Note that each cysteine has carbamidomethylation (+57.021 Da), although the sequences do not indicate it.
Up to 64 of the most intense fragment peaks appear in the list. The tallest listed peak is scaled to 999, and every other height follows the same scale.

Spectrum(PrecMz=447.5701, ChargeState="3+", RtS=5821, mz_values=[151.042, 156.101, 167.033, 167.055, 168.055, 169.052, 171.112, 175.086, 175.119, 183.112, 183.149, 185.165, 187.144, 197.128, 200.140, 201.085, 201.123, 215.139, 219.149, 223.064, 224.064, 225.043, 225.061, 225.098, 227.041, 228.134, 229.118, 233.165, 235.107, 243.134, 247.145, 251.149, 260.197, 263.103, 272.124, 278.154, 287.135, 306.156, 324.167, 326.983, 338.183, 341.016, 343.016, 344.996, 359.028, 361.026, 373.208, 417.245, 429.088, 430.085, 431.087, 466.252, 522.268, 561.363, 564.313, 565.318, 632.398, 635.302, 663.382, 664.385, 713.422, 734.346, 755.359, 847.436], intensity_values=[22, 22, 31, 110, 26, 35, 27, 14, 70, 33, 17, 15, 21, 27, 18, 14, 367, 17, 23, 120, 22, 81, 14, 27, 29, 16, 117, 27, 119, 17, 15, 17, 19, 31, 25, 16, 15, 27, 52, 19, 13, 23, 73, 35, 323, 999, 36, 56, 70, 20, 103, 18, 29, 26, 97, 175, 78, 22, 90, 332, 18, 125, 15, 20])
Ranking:
- GIVSHIPDFAER (favoured, 65%)
Explained peaks: 175.119: y1, 522.268: y4, 734.346: y6, 847.436: y7, 171.112: b2, 287.135: y2-NH3

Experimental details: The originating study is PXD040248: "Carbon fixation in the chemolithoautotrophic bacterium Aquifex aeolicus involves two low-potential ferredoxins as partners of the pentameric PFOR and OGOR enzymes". The sample was obtained from Aquifex aeolicus. Sample details: strain: VF5; material: cells; medium: SME mineral medium with thiosulfate under H2/CO2; time: late exponential phase; extract: total protein extract (5% SDS), S-Trap digestion. The digesting enzyme was trypsin. Spectra were acquired by HCD fragmentation; the instrument was Q Exactive.